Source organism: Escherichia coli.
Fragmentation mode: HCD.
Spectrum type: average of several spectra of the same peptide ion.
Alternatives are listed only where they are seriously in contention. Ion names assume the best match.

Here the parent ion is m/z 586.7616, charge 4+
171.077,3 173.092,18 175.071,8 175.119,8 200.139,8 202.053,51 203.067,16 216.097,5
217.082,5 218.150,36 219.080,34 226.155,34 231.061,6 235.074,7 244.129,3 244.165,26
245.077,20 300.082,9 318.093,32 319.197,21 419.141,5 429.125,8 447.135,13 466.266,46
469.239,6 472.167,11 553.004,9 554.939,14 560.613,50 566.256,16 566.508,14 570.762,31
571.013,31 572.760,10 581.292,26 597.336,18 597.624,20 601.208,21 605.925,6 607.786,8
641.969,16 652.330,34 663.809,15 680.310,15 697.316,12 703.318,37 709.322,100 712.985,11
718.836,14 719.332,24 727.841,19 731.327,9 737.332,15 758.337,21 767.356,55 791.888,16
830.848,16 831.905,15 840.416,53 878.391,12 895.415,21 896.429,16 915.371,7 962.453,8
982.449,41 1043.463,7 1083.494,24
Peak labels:
218.150,y2+ +AK
319.197,y3+ +T
466.266,y4+ +F
581.292,y5+ +D
652.330,y6+ +A
767.356,y7+ +D
895.415,y8+ +Q
982.449,y9+ +S
1083.494,y10+ +T
663.809,y12++ +DK
727.841,y13++ +Q
791.888,y14++ +K
840.416,y15++ +P
560.613,y15+++
962.453,y17++ +DE
641.969,y17+++
680.310,y18+++ +D
709.322,y19+++ +S
758.337,y20+++ +M(+15.99)
219.080,b2+ +AM(+15.99)
200.139,y2-H2O+
878.391,y8-NH3+
718.836,y13-H2O++
719.332,y13-NH3++
831.905,y15-NH3++
896.429,y16-NH3++
472.167,b5-CH4SO+
601.208,b6-CH4SO+
570.762,precursor-CH4SO++++
173.092,internal-TA
175.071,internal-SD-CO
203.067,internal-SD
216.097,internal-SQ
217.082,internal-DE-CO
226.155,internal-PK
231.061,internal-DD
235.074,internal-M(+15.99)S
244.129,internal-DK
245.077,internal-DE
300.082,internal-SDD-H2O
318.093,internal-SDD
447.135,internal-SDDE
469.239,internal-PKQD
597.336,internal-PKQDK
571.013,precursor-CH4SO++++ isotope
Peptide call: AM(+15.99)SDDEPKQDKTSQDADFTAK
Certainty: firm
PTMs: oxidation on M2; Elemental formula: C95H150N26O41S; Monoisotopic mass: 2343.0172 Da; Cleavages seen: 17 of 20; Protein match: Sec-independent protein translocase protein TatA (tatA, P69428); Position in protein: 42-62; Organism: Escherichia coli; Residues whose order the peaks leave open: D5-E6, D10-K11, A20-K21